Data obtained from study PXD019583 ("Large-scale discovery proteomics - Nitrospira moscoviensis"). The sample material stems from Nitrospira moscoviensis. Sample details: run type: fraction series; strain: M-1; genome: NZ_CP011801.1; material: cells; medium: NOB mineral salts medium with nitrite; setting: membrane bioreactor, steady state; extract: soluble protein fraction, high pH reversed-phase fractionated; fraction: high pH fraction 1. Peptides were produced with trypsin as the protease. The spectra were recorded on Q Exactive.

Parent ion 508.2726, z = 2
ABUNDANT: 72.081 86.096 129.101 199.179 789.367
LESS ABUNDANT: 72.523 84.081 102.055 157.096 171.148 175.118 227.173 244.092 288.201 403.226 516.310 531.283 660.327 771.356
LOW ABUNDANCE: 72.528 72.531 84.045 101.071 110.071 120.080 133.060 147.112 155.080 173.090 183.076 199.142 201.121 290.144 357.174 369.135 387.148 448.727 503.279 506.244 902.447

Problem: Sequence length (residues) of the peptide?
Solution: Residues: 8.

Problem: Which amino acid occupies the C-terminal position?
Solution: The residue is arginine (R).

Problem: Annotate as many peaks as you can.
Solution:
  175.118 y1
  290.144 y2
  403.226 y3
  531.283 y4
  660.327 y5
  789.367 y6
  902.447 y7
  227.173 b2
  771.356 y6-18
  199.179 a2
  357.174 internal-QLD
  369.135 internal-EEQ-18
  387.148 internal-EEQ
  84.045 E-18 immonium
  86.096 L/I immonium
  101.071 Q immonium
  102.055 E immonium

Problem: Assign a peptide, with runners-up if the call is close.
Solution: LIEEQLDR 99%

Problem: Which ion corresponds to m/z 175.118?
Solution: What appears at m/z 175.118 is y1, namely the last residue (R), charge 1+.

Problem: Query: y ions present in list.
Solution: y1, y2, y3, y4, y5, y6 and y7.

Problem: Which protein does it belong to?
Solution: Glycine--tRNA ligase beta subunit (glyS, A0A0K2GG37), residues 255 to 262.

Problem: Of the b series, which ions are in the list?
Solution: b2.